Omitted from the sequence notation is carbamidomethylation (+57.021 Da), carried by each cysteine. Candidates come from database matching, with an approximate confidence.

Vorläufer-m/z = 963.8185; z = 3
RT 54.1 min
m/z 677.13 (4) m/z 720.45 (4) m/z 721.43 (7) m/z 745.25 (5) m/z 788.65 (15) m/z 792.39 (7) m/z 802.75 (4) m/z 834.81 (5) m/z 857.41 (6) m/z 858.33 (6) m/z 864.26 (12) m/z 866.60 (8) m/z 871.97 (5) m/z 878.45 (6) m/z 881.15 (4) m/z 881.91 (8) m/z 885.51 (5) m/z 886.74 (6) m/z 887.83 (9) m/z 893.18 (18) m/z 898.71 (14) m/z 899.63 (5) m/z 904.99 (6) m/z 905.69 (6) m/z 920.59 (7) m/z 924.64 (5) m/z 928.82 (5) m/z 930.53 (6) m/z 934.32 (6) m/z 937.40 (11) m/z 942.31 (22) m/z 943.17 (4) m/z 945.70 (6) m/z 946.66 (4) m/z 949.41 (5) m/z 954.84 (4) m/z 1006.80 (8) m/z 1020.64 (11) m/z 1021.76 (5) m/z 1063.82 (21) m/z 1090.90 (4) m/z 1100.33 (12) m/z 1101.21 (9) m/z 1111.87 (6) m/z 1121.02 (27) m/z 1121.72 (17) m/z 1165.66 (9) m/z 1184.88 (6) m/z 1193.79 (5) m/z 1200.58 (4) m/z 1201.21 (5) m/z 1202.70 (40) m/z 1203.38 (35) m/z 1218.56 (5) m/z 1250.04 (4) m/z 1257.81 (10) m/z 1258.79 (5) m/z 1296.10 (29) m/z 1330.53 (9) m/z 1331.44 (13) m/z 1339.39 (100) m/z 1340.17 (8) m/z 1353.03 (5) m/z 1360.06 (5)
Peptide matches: {"VISWYDNESGYSNRVVDLAAYIAK[Formyl]K": 0.50, "VISWYDNESGYSNRVVDLAAYIAKK[Formyl]": 0.15}
Too few site-determining ions to place the modification firmly.
Annotation for the leading candidate: 721.43 y6+; 788.65 y14++; 792.39 y7+; 864.26 y22+++; 878.45 b7+; 893.18 y23+++; 898.71 y16++; 905.69 y8+; 942.31 y17++; 1020.64 y9+; 1021.76 y9+ iso1; 1063.82 y19++; 1121.02 y20++ or b20++; 1202.70 y21++; 1218.56 y11+; 1296.10 y22++; 1339.39 y23++

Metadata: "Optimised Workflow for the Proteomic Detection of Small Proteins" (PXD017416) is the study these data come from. Taxon: Bacillus subtilis subsp. subtilis str. 168. Sample details: strain: 168 trp+; material: cells (intracellular proteins); extract: Lys-C digest; method: LTQ Orbitrap Elite, CID. Fragmentation mode: CID. Fragment tolerance: 0.5 m/z.